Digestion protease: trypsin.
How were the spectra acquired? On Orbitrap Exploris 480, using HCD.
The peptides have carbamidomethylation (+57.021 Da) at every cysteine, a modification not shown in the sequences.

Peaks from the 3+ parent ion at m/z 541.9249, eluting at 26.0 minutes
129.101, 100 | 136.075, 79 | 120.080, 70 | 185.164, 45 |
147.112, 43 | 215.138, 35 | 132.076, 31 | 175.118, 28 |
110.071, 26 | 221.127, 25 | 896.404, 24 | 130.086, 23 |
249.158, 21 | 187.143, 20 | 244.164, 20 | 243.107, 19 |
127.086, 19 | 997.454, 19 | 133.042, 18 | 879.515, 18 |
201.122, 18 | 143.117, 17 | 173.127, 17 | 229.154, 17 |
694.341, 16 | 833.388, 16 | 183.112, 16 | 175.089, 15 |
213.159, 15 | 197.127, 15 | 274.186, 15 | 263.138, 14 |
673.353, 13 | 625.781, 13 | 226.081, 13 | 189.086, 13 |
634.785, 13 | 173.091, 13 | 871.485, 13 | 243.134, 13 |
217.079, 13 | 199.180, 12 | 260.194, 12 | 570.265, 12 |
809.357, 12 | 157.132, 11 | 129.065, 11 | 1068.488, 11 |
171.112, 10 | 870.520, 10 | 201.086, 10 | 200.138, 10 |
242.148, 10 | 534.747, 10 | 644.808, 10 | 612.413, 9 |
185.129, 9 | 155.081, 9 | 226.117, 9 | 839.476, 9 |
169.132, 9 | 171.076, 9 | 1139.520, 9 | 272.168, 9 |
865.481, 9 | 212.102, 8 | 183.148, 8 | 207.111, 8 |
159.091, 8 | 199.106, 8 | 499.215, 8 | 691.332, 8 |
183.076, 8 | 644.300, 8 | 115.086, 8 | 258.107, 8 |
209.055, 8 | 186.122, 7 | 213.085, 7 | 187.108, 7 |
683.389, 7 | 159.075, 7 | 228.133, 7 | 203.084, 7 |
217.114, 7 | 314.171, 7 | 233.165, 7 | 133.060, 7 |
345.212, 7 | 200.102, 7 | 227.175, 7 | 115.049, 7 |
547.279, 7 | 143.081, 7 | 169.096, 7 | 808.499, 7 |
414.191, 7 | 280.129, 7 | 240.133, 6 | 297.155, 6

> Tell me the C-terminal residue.
Lysine [K].

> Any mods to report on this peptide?
No modifications to list.

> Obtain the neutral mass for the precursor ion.
Subtract 1.00728 from the m/z and multiply the result by 3: 1622.753 Da.

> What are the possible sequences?
NQIEAATSDFDREK, 99%

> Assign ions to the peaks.
147.112 [y_1], 547.279 [y_4], 694.341 [y_5], 896.404 [y_7], 997.454 [y_8], 1068.488 [y_9], 534.747 [y_9++], 1139.520 [y_10], 570.265 [y_10++], 634.785 [y_11++], 691.332 [y_12++], 243.107 [b_2], 129.101 [y_1-H2O], 130.086 [y_1-NH3], 625.781 [y_11-H2O++], 226.081 [b_2-NH3], 314.171 [int. IEA], 120.080 [imm. F]

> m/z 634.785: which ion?
mz=634.785; ion=y_11++; description=the last 11 residues (EAATSDFDREK), charge 2+